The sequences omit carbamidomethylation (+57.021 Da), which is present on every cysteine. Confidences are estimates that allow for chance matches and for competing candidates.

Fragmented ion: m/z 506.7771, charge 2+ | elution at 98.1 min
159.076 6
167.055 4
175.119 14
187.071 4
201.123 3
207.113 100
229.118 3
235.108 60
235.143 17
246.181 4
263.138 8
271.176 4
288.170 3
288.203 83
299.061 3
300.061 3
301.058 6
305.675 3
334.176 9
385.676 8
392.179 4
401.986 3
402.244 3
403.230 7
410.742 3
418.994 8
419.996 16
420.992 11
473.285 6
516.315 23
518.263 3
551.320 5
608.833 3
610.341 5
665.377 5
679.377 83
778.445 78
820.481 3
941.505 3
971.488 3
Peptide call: AYVYLDLR
Probability: 99%
PTMs: none
Precursor error: +0.7 ppm
Share of listed intensity explained: 81%
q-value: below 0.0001
Residues the ladder does not order: none
Annotation: a2 207.113; y2 288.203; y5 679.377; y6 778.445; b2 235.108; y4 516.315; int(YV-CO) 235.143; y1 175.119; b3 334.176; int(YV) 263.138; y3 403.230; y2-NH3 271.176; int(YLD) 392.179; y7 941.505; int(LD) 229.118; int(LD-CO) 201.123

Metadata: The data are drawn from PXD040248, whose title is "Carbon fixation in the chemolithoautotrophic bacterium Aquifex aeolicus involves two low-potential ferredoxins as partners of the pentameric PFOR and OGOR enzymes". This sample is of Aquifex aeolicus origin. Recorded for this sample: strain: VF5; material: cells; medium: SME mineral medium with H2/CO2 and thiosulfate; time: late exponential phase; extract: soluble fraction. The peptides result from digestion with trypsin. Spectra from Q Exactive, fragmentation method HCD.